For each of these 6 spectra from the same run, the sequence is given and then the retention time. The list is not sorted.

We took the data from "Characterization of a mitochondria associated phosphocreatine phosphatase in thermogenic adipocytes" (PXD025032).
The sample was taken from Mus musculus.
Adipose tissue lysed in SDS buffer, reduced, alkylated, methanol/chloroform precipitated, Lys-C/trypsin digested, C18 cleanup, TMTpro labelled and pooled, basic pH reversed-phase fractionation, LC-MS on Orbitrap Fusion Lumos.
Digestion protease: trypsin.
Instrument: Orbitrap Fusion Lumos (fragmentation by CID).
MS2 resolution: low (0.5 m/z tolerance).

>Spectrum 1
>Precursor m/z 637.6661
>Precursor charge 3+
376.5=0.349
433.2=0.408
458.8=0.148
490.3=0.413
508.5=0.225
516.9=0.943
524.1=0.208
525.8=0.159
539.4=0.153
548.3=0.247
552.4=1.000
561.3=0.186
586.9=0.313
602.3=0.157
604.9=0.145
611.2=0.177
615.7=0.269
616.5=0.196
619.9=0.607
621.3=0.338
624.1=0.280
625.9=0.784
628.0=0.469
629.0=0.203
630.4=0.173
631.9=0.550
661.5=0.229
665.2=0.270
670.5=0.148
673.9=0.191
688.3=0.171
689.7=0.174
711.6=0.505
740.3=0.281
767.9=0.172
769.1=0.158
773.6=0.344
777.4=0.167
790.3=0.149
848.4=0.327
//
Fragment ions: 376.5 = y1 +K[+229.1629]; 433.2 = y2 +G; 490.3 = y3 +G; 661.5 = y5 +NG; 790.3 = y6 +E; 777.4 = b5; 848.4 = b6 +A; 525.8 = b8^2 +TT; 561.3 = b9^2 +A; 625.9 = b10^2 +E; 711.6 = b12^2 +NG; 688.3 = b4-H2O; 516.9 = b8-H2O^2; 552.4 = b9-H2O^2; 673.9 = b11-H2O^2; 631.9 = prec-H2O^3
ID: [+229.1629]-EYSPAATTAENGGGK[+229.1629] (prob. 99%)
RT: 62.4 min

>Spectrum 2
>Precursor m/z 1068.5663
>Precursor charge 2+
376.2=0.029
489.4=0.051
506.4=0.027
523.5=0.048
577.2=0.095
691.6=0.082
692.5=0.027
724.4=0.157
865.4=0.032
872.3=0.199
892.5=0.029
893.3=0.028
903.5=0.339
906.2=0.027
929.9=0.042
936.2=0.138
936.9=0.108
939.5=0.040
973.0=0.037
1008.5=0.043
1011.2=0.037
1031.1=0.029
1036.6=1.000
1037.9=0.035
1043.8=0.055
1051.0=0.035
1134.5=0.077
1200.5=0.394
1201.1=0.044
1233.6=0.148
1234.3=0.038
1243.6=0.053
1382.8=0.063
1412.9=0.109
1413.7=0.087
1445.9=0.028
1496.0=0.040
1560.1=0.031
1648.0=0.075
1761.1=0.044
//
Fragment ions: 376.2 = y1 +K[+229.1629]; 489.4 = y2 +I; 691.6 = y4 +SD; 903.5 = y6 +PD; 1200.5 = y9 +PTV; 1412.9 = y11 +PD; 506.4 = b2 +[+229.1629]-IY; 577.2 = b3 +A; 724.4 = b4 +M[+15.9949]; 936.2 = b6 +PD; 1134.5 = b8 +PT; 1233.6 = b9 +V; 1445.9 = b11 +PD; 1648.0 = b13 +SD; 1761.1 = b14 +I; 692.5 = y4 13C; 1413.7 = y11 13C
ID: [+229.1629]-IYAM[+15.9949]PDPTVPDSDIK[+229.1629] (prob. 99%)
RT: 141.9 min

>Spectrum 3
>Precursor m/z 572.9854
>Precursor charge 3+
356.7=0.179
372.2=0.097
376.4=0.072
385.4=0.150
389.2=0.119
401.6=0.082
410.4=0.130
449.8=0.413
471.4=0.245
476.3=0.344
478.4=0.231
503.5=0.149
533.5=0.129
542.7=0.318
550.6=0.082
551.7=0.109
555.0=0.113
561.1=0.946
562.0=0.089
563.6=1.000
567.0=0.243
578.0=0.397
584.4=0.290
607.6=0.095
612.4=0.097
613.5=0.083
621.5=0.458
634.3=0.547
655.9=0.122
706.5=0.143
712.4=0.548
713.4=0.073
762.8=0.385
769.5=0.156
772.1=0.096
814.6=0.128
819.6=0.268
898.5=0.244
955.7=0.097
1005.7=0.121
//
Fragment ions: 389.2 = y3 +TIR; 476.3 = y4 +S; 634.3 = y6 +AS; 819.6 = y8 +GQ; 410.4 = y8^2; 1005.7 = y10 +GE; 503.5 = y10^2; 471.4 = b2 +[+229.1629]-LQ; 584.4 = b3 +I; 712.4 = b4 +Q; 769.5 = b5 +G; 898.5 = b6 +E; 449.8 = b6^2; 955.7 = b7 +G; 478.4 = b7^2; 542.7 = b8^2 +Q; 578.0 = b9^2 +A; 621.5 = b10^2 +S; 772.1 = b13^2 +STI; 372.2 = y3-NH3; 376.4 = b5-H2O^2; 533.5 = b8-H2O^2; 612.4 = b10-H2O^2; 655.9 = b11-H2O^2; 706.5 = b12-H2O^2; 713.4 = b4 13C
ID: [+229.1629]-LQIQGEGQASSTIR (prob. 99%)
RT: 91.8 min

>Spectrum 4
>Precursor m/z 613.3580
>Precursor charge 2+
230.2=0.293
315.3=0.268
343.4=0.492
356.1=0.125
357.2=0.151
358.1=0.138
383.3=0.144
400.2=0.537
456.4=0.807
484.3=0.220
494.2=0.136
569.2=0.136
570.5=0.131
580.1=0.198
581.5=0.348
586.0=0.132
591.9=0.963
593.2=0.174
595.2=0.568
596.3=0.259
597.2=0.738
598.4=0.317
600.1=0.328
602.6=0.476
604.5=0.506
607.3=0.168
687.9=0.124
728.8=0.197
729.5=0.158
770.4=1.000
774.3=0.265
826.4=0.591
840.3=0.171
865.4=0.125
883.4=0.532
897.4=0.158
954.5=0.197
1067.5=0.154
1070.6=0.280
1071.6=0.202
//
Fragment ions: 400.2 = y4; 770.4 = y8; 883.4 = y9 +L; 343.4 = b1 +[+229.1629]-I; 456.4 = b2 +L; 826.4 = b6; 897.4 = b7 +A; 954.5 = b8 +G; 383.3 = y4-NH3; 865.4 = y9-H2O; 315.3 = a1; 604.5 = prec-H2O^2
ID: [+229.1629]-ILPGSEAGPR (prob. 99%)
RT: 84.9 min

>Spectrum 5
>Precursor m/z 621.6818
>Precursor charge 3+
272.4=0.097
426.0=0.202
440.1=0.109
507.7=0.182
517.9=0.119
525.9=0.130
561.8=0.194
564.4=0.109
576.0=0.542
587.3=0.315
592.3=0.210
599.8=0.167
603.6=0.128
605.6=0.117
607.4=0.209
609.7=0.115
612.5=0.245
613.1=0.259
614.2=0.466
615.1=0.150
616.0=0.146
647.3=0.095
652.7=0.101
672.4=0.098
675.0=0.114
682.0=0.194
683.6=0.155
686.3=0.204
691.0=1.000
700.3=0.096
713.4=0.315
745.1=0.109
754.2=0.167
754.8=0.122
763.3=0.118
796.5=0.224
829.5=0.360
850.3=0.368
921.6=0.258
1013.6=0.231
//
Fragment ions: 614.2 = y4; 713.4 = y5 +V; 850.3 = y6 +H; 517.9 = y8^2 +LA; 587.3 = b4; 700.3 = b5 +L; 829.5 = b6 +E; 1013.6 = b8 +LA; 576.0 = b9^2 +H; 682.0 = b11^2 +VL; 763.3 = b12^2 +Y; 672.4 = a5; 615.1 = y4 13C
ID: [+229.1629]-SAQALELAHVLYYR (prob. 99%)
RT: 174.2 min

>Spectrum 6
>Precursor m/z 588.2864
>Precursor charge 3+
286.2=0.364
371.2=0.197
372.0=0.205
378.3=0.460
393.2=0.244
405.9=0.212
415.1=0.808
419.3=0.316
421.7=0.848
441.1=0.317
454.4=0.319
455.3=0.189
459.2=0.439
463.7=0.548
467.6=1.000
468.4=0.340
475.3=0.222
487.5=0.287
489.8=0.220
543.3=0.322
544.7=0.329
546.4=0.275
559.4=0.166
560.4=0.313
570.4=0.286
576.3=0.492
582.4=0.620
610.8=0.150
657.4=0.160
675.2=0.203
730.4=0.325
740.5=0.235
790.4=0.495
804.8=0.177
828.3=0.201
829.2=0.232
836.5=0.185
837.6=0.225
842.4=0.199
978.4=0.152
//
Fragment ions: 546.4 = y4; 675.2 = y5 +E; 790.4 = y6 +D; 978.4 = y8 +GM; 489.8 = y8^2; 610.8 = y10^2 +NQ; 543.3 = b3 +[+229.1629]-EAI; 657.4 = b4 +N; 842.4 = b6 +QG; 421.7 = b6^2; 487.5 = b7^2 +M; 544.7 = b8^2 +D; 730.4 = b11^2 +EEL; 582.4 = prec-H2O^3
ID: [+229.1629]-EAINQGMDEELER (prob. 99%)
RT: 89.0 min